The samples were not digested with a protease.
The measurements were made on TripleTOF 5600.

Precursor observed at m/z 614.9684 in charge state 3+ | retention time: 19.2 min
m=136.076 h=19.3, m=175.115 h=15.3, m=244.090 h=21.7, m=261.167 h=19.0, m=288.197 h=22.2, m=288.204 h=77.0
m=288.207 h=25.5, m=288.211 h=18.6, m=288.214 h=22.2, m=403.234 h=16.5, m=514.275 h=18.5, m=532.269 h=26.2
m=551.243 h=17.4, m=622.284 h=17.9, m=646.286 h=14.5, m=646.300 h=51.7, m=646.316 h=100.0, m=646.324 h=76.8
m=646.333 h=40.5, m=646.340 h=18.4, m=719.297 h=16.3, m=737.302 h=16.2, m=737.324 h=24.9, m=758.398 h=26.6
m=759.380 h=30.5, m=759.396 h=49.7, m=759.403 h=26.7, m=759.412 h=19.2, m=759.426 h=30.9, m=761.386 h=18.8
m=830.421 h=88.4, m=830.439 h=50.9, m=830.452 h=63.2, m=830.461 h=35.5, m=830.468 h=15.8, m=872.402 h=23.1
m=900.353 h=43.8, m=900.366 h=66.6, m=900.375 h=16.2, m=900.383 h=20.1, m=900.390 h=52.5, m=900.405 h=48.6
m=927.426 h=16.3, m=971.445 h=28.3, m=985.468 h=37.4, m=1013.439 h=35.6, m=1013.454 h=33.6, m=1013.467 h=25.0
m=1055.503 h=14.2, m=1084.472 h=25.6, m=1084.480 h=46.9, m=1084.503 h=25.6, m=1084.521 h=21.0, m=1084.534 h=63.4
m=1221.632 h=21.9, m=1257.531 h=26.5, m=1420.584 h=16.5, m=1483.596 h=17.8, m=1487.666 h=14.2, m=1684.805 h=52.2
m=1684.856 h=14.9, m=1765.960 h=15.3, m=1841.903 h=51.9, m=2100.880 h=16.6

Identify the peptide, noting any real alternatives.
SAYDGKDYIALNEDLR
P(correct): 99%

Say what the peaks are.
y5 (646.316), y2 (288.204), y14 (1684.805), y7 (830.439), a9 (985.468), b9 (1013.454), y6 (759.403), y4 (532.269), b10 (1084.503), y10 (1221.632), Y immonium (136.076), y13(2+) (761.386), b6 (622.284), y3 (403.234), b7-H2O (719.297), b7 (737.302), b8 (900.375)

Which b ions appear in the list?
b6, b7, b8, b9 and b10.

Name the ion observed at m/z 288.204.
m/z 288.204, ion y2, the last 2 residues (LR), charge 1+.

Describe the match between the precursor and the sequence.
The calculated m/z is 614.9671, so the error is +2.1 ppm.